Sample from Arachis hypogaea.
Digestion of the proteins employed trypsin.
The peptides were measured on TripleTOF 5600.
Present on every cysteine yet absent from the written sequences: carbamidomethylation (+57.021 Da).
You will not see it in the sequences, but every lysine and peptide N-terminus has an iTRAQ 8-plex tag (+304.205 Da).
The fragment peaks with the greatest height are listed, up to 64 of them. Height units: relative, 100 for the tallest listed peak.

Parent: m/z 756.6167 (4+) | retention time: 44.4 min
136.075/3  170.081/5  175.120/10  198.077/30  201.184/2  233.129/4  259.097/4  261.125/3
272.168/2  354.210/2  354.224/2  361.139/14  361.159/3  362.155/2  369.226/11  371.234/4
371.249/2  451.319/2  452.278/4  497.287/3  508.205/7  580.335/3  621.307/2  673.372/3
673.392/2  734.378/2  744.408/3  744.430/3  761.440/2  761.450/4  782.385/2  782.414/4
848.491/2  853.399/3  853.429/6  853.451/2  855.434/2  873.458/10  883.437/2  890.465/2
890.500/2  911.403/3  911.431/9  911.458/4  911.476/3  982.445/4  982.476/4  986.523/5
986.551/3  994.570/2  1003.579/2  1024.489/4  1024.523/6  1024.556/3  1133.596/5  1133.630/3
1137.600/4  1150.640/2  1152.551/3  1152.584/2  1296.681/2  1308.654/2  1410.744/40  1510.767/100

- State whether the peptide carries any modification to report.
  No, there is none to report.

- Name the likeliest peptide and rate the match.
  FQSDELLLDDDEFGLEGGNQQPPR
Confidence in the match: near certain

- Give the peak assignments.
  y1 175.120
y2 272.168
y3 369.226
b1 452.278
y4 497.287
b2 580.335
b4 782.385
y8 853.429
b5 911.431
y9 982.476
b6 1024.523
b7 1137.600
y11 1152.584

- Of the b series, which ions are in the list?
  b1, b2, b4, b5, b6 and b7.

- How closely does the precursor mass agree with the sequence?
  Error in ppm: -2.8 (calculated m/z 756.6188).

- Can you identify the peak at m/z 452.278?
  Ion: b1. m/z: 452.278. Corresponds to the first residue (F), charge 1+.

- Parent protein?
  ER membrane protein complex subunit 10 (Ahy_B04g073637, A0A444ZQW5), residues 19 to 42; number of other genes with the same peptide: 1.